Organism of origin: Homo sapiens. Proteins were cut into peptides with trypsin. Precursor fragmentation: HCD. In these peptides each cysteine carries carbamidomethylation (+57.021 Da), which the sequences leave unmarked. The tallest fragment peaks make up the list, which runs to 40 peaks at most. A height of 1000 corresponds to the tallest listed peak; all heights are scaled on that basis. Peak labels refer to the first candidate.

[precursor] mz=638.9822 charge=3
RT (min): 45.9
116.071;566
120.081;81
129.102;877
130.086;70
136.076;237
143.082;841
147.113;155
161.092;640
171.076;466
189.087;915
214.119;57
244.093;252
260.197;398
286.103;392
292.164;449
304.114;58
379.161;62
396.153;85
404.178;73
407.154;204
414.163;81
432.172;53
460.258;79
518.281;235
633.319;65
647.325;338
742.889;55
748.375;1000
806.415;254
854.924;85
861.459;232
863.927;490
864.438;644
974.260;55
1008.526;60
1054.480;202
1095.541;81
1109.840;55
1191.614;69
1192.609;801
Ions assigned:
mz,ion
147.113,y1
260.197,y2
518.281,y4
647.325,y5
748.375,y6
861.459,y7
1008.526,y8
1192.609,y10
806.415,y14++
863.927,y15++
189.087,b2
304.114,b3
432.172,b5
1054.480,b10
129.102,y1-H2O
130.086,y1-NH3
854.924,y15-H2O++
171.076,b2-H2O
286.103,b3-H2O
414.163,b5-H2O
161.092,a2
404.178,a5
244.093,internal-DGA
292.164,internal-YK
407.154,internal-DGAY
460.258,internal-AYKP
120.081,F immonium
136.076,Y immonium
Leading candidate: STDGAYKPSFLTEQ(+0.98)ELK
How sure: 0.99
Modifications: deamidation on Q14; Precursor error: -0.6 ppm; Neutral mass: 1913.925 Da